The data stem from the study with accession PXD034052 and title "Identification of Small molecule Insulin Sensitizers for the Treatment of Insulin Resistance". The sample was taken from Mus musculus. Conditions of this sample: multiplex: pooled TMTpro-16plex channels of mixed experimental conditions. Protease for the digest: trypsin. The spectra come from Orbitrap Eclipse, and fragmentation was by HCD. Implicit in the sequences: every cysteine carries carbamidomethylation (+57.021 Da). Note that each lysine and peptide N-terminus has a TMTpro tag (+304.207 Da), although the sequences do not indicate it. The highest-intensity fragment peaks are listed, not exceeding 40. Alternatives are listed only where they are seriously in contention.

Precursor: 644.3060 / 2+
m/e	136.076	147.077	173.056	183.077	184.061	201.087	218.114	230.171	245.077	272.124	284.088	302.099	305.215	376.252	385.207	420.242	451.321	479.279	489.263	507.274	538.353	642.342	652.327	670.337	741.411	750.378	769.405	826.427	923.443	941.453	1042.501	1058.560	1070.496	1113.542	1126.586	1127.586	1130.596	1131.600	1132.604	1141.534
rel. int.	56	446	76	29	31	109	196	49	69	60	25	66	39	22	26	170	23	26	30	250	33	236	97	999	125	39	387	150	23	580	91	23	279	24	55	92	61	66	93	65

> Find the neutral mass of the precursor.
The calculation (m/z − 1.00728) × 2 returns 1286.597 Da.

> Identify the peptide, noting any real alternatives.
DSYVGDEAQ
Posterior probability: 0.99

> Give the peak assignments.
136.076 → imm Y
147.077 → y1
173.056 → internal GD
201.087 → y2-NH3
218.114 → y2
245.077 → internal DE
272.124 → internal VGD
284.088 → internal GDE-H2O
302.099 → internal GDE
305.215 → tag ion
420.242 → b1
479.279 → a2
489.263 → b2-H2O
507.274 → b2
642.342 → a3
652.327 → b3-H2O
670.337 → b3
741.411 → a4
769.405 → b4
826.427 → b5
923.443 → b6-H2O
941.453 → b6
1042.501 → a7
1070.496 → b7
1113.542 → a8
1141.534 → b8

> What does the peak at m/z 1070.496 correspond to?
m/z 1070.496, ion b7, the first 7 residues (DSYVGDE), charge 1+.